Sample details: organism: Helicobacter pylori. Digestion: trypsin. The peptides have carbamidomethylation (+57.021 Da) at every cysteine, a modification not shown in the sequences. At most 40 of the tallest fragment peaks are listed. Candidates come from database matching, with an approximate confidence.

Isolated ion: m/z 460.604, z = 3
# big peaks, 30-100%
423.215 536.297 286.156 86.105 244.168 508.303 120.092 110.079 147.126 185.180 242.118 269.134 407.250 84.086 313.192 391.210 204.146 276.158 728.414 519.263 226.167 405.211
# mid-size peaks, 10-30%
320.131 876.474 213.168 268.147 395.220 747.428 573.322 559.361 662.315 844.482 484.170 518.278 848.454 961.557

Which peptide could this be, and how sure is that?
ERHLPSGVIFPK - confident

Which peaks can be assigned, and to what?
244.168: y2 | 268.147: b2-H2O | 286.156: b2 | 395.220: a3 | 423.215: b3 | 508.303: a4 | 518.278: b4-H2O | 519.263: b4-NH3 | 536.297: b4 | 747.428: y7 | 844.482: y8 | 876.474: b8